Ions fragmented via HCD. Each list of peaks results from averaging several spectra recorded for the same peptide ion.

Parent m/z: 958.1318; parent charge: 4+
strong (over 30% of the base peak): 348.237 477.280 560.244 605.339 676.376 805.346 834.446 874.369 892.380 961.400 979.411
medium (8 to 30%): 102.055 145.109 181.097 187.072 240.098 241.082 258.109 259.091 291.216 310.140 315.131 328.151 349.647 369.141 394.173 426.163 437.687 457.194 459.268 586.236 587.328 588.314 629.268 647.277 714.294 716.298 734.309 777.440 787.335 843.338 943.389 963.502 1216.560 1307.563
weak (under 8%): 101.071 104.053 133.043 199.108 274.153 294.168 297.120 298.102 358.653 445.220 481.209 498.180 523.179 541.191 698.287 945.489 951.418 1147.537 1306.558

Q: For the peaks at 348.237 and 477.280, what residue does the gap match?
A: The distance between the peaks is 129.043, which fits the residue mass of glutamate (E), 129.043.

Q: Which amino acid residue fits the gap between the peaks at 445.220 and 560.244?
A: The interval measures 115.024 and matches aspartate (D), residue mass 115.027.

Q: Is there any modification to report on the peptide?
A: Yes, specifically an iTRAQ 4-plex tag on the N-terminus, carbamidomethylation on C24, phosphorylation on S25 and an iTRAQ 4-plex tag on K34.

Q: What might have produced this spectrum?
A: [iTRAQ4plex]-EGGGDSSASSPTEEEQEQGEMSAC[Carbamidomethyl]S[Phospho]DEGTAQEGK[iTRAQ4plex] (85%); else [iTRAQ4plex]-EGGGDSSASSPTEEEQEQGEMS[Phospho]AC[Carbamidomethyl]SDEGTAQEGK[iTRAQ4plex] (10%)
The doubt is over which residue is modified.

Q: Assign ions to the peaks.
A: y1 291.216, y2 348.237, y3 477.280, y4 605.339, y5 676.376, y7 834.446, b1 274.153, b4 445.220, b5 560.244, b6 647.277, b7 734.309, b8 805.346, b9 892.380, b10 979.411, b13 1306.558, y3-H2O 459.268, y4-H2O 587.328, y4-NH3 588.314, y4-H2O 2+ 294.168, y10-H3PO4 1147.537, y11-H3PO4 1307.563, b6-H2O 629.268, b7-H2O 716.298, b8-H2O 787.335, b9-H2O 874.369, b10-H2O 961.400, a10 951.418, internal PT-H2O 181.097, internal GE 187.072, internal PT 199.108, internal EQ-H2O 240.098, internal EE-H2O 241.082, internal EQ 258.109, internal EE 259.091, internal EQG-H2O 297.120, internal PTE-H2O 310.140, internal EQG 315.131, internal PTE 328.151, internal PTEE 457.194, internal PTEEE 586.236, internal PTEEEQ 714.294, Q immonium 101.071, E immonium 102.055, M immonium 104.053, C(cam) immonium 133.043, intact tag 145.109

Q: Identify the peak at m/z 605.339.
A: m/z 605.339: y4, the last 4 residues (QEGK), charge 1+.

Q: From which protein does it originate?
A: MARCKS-related protein (Marcksl1, P28667), residues 111 to 144.

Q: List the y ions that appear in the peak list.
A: y1, y2, y3, y4, y5 and y7.

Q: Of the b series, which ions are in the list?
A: b1, b4, b5, b6, b7, b8, b9, b10 and b13.